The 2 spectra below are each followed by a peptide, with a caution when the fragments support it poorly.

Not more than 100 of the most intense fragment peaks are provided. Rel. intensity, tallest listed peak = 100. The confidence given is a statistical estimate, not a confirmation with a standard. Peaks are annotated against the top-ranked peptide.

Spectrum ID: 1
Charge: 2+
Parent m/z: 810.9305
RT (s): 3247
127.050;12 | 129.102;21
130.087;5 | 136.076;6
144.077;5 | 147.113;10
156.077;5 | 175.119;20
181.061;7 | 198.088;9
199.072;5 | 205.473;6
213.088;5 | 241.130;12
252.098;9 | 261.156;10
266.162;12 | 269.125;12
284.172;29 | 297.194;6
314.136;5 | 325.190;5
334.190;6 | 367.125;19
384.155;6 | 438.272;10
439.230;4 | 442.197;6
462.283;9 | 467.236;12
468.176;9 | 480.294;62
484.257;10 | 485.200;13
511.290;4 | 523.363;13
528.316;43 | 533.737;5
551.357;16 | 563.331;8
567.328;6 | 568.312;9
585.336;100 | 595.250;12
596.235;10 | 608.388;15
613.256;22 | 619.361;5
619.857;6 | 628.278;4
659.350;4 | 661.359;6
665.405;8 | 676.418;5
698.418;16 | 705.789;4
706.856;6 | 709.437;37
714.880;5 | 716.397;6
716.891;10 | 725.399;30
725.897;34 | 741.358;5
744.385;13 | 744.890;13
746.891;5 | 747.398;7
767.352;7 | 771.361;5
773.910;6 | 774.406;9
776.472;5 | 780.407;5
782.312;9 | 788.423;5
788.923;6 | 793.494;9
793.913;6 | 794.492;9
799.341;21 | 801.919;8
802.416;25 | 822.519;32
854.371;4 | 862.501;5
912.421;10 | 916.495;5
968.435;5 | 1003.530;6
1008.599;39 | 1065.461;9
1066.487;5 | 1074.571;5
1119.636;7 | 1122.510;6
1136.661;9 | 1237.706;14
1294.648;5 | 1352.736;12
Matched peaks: [(147.113, "y1+ +K"), (284.172, "y2+ +H"), (480.294, "y4+ +PV"), (608.388, "y5+ +K"), (709.437, "y6+ +T"), (822.519, "y7+ +I"), (1008.599, "y8+ +W"), (1136.661, "y9+ +Q"), (1237.706, "y10+ +T"), (619.361, "y10++"), (1352.736, "y11+ +D"), (725.399, "y12++ +P"), (269.125, "b2+ +(+57.02)-NP"), (384.155, "b3+ +D"), (485.200, "b4+ +T"), (613.256, "b5+ +Q"), (799.341, "b6+ +W"), (912.421, "b7+ +I"), (129.102, "y1-H2O+"), (130.087, "y1-NH3+"), (266.162, "y2-H2O+"), (462.283, "y4-H2O+"), (1119.636, "y9-NH3+"), (716.397, "y12-H2O++"), (716.891, "y12-NH3++"), (252.098, "b2-NH3+"), (367.125, "b3-NH3+"), (468.176, "b4-NH3+"), (595.250, "b5-H2O+"), (596.235, "b5-NH3+"), (782.312, "b6-NH3+"), (144.077, "a1+"), (241.130, "a2+"), (801.919, "prec-H2O++"), (802.416, "prec-NH3++"), (213.088, "int(PD)"), (314.136, "int(PDT)"), (334.190, "int(PVH)"), (442.197, "int(PDTQ)"), (628.278, "int(PDTQW)"), (741.358, "int(PDTQWI)"), (725.897, "y12++ M+1")]
Leading candidate: (+57.02)-NPDTQWITKPVHK
Confidence: 0.80
Alternative assignments: none

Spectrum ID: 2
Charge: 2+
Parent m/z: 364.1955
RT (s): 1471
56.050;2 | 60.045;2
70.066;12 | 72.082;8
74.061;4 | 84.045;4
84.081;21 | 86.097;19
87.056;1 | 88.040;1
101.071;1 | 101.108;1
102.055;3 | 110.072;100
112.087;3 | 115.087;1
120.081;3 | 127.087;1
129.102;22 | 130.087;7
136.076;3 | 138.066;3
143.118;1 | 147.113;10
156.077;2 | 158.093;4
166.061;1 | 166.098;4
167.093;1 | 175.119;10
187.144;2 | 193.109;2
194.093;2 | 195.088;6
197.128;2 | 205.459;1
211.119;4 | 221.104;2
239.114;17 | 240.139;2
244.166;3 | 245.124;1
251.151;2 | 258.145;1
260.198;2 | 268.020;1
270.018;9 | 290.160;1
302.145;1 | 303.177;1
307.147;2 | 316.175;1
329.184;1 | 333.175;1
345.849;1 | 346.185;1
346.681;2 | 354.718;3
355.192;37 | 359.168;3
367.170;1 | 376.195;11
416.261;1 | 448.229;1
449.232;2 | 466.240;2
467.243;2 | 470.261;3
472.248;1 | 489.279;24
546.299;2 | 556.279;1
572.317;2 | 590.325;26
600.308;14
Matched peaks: [(175.119, "y1+ +R"), (376.195, "y4+ +GGS"), (489.279, "y5+ +I"), (590.325, "y6+ +T"), (239.114, "b2+ +HT"), (466.240, "b5+ +IGG"), (158.093, "y1-NH3+"), (245.124, "y2-NH3+"), (302.145, "y3-NH3+"), (359.168, "y4-NH3+"), (472.248, "y5-NH3+"), (572.317, "y6-H2O+"), (221.104, "b2-H2O+"), (448.229, "b5-H2O+"), (211.119, "a2+"), (355.192, "prec-H2O++"), (329.184, "int(TIGG)"), (60.045, "S immonium"), (74.061, "T immonium"), (86.097, "L/I immonium"), (110.072, "H immonium"), (112.087, "R-NH3 immonium")]
Leading candidate: HTIGGSR
Confidence: 0.99
Alternative assignments: none
Molecular formula: C29H50N12O10; Explained intensity: 59%; Backbone bonds with an ion: 5 of 6; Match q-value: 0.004; Specificity: one end was not made by the enzyme

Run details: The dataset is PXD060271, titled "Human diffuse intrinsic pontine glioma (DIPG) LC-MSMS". The sample analysed here came from Homo sapiens. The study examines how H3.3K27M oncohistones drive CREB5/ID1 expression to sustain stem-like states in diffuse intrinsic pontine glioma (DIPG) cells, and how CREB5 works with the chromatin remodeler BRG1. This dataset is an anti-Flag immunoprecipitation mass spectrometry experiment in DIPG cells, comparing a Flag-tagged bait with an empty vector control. Whole cell lysates pulled down with anti-Flag affinity gel; eluates run on SDS-PAGE, Coomassie-stained, all bands excised and in-gel digested; LC-MS/MS on Q Exactive HF; proteins searched against human UniProt at 1% FDR. Conditions of this sample: material: cells; extract: anti-Flag immunoprecipitation. Proteins were digested with trypsin. Setup: Q Exactive HF, HCD.